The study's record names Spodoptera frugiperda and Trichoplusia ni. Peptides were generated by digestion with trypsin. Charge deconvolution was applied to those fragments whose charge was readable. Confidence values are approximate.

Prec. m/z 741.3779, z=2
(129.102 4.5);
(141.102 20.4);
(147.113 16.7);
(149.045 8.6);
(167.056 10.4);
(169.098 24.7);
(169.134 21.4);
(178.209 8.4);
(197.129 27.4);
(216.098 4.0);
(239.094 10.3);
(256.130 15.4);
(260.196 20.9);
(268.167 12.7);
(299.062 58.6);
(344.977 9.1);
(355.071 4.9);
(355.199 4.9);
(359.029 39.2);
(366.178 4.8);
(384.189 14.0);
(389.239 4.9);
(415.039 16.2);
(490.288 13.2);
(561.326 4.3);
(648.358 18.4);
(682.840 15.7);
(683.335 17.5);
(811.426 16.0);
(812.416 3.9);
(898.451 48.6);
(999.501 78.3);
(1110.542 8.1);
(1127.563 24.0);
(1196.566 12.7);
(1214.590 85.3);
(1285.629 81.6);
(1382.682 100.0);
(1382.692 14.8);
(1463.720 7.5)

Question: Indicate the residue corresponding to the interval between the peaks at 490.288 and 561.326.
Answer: Observed 71.038, residue mass 71.037, matched to alanine (A).

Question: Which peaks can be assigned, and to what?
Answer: 129.102 = y1-H2O; 141.102 = int(PA-CO); 147.113 = y1; 169.098 = int(PA); 169.134 = a2; 197.129 = b2; 216.098 = int(SQ); 256.130 = int(PAS); 260.196 = y2; 268.167 = b3; 355.199 = b4; 384.189 = int(PASQ); 389.239 = y3; 490.288 = y4; 561.326 = y5; 648.358 = y6; 682.840 = y13-H2O²⁺; 683.335 = y13-NH3²⁺; 811.426 = y7; 898.451 = y8; 999.501 = y9; 1110.542 = y10-NH3; 1127.563 = y10; 1196.566 = y11-H2O; 1214.590 = y11; 1285.629 = y12; 1382.682 = y13

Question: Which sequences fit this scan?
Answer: VPASQTSYSATELK 0.99

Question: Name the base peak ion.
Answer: The signal at m/z 1382.682 corresponds to y13, namely the last 13 residues (PASQTSYSATELK), charge 1+.

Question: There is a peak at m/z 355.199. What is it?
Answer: At m/z 355.199 the ion is b4, which denotes the first 4 residues (VPAS), charge 1+.

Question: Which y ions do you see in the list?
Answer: y1, y2, y3, y4, y5, y6, y7, y8, y9, y10, y11, y12 and y13.

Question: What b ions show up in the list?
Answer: b2, b3 and b4.